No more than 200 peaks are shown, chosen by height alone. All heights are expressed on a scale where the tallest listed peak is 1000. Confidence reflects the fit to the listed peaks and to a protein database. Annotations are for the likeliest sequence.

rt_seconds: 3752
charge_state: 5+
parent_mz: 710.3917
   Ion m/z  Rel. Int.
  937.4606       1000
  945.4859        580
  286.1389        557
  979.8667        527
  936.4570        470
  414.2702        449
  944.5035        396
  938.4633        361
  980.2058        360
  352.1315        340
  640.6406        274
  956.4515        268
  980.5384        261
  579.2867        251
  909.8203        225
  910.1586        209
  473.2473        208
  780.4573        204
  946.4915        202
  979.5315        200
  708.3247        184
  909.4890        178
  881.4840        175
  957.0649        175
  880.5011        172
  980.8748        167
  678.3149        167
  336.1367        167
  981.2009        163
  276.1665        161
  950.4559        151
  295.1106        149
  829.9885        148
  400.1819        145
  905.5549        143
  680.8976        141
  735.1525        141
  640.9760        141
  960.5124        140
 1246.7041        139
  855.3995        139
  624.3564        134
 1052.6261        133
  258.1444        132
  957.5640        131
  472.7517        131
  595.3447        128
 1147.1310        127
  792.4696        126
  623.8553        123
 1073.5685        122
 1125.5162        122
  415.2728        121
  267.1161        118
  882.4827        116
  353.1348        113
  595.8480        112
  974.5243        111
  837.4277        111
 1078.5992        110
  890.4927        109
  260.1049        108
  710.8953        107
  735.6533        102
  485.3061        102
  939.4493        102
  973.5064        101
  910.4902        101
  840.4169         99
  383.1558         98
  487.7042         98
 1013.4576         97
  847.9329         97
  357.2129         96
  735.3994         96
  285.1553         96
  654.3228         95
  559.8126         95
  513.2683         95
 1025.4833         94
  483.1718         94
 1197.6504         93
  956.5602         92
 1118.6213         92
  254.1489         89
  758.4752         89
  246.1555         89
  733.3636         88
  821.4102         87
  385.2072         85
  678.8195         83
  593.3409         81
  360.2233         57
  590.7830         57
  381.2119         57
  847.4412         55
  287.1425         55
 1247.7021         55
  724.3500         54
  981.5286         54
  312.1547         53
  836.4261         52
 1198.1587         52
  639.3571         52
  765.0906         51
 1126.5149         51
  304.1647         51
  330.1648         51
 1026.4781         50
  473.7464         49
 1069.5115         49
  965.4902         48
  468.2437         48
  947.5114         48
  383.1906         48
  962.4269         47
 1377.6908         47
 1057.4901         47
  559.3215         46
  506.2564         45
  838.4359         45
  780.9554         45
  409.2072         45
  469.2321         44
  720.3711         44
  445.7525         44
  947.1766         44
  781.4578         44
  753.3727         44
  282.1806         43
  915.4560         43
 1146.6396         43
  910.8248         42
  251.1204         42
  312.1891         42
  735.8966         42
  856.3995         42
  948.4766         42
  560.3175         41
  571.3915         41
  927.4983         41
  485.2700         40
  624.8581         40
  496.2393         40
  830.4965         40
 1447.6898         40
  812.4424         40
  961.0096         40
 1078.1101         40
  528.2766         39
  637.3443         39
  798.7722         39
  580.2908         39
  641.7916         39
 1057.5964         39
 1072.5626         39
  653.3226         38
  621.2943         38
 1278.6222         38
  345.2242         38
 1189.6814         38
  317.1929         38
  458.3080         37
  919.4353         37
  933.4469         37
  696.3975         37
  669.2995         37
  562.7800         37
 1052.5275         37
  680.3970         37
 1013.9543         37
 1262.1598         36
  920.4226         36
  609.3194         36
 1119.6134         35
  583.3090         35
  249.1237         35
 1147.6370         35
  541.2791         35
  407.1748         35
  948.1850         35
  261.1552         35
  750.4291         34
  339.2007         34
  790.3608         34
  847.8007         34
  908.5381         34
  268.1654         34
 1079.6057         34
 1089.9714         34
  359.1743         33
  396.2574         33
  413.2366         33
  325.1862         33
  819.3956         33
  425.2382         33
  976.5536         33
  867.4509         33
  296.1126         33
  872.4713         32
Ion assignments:
m/z 414.2702: y4+
m/z 485.3061: y5+ +A
m/z 792.4696: y8+ +GIH
m/z 905.5549: y9+ +L
m/z 1052.6261: y10+ +F
m/z 1189.6814: y11+ +H
m/z 595.3447: y11++
m/z 1246.7041: y12+ +G
m/z 623.8553: y12++
m/z 680.3970: y13++ +L
m/z 780.4573: y15++ +SL
m/z 829.9885: y16++ +V
m/z 956.5602: y19++ +PGV
m/z 1078.1101: y21++ +NE
m/z 1146.6396: y22++ +H
m/z 909.4890: y25+++ +WFT
m/z 947.1766: y26+++ +I
m/z 979.5315: y27+++ +P
m/z 285.1553: b3+ +NLG
m/z 400.1819: b4+ +D
m/z 513.2683: b5+ +I
m/z 945.4859: b17++
m/z 396.2574: y4-H2O+
m/z 383.1558: b4-NH3+
m/z 496.2393: b5-NH3+
m/z 485.2700: a5+
m/z 254.1489: internal PGV
m/z 268.1654: internal PGI
m/z 286.1389: internal LGD
m/z 339.2007: internal APGI
m/z 383.1906: internal EPGV
m/z 385.2072: internal GDIV
m/z 425.2382: internal DIVP
m/z 287.1425: internal LGD M+1
m/z 415.2728: y4+ M+1
m/z 595.8480: y11++ M+1
m/z 624.3564: y12++ M+1
m/z 624.8581: y12++ M+2
m/z 780.9554: y15++ M+1
m/z 781.4578: y15++ M+2
m/z 830.4965: y16++ M+1
m/z 909.8203: y25+++ M+1
m/z 910.1586: y25+++ M+2
m/z 910.4902: y25+++ M+3
m/z 947.5114: y26+++ M+1
m/z 957.0649: y19++ M+1
m/z 957.5640: y19++ M+2
m/z 979.8667: y27+++ M+1
m/z 980.2058: y27+++ M+2
m/z 980.5384: y27+++ M+3
m/z 1247.7021: y12+ M+1
Matches: {"NLGDIVPIWFTHNEPGVVSLLGHFLGIHAPGIK": "99%"}
Mods: none; Calculated mass: 3546.9140 Da; Error: +2.3 ppm; Share of listed intensity explained: 34%; Bond coverage: 19 of 32; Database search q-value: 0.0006; Order not shown by the fragments: N1-G3, W9-T11, N13-E14, P15-V17, S19-L20, G26-H28, P30-K33
Probably co-isolated: M[Oxidation]FGMPWFTETR [z=2] - y2+ 276.1665, b2+ 295.1106, b3+ 352.1315, b4+ 483.1718, y4+ 506.2564, y5+ 653.3226, y7+ 936.4570

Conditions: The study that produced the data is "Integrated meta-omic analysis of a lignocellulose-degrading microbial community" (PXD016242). Conditions of this sample: organism: SEM1b microbial consortium (Ruminiclostridium thermocellum, Coprothermobacter proteolyticus, Methanothermobacter thermautotrophicus and others); material: cells from culture; medium: spruce cellulose medium; time: 18 h. Proteins were subjected to digestion with trypsin. Spectra from Q Exactive, fragmentation method HCD.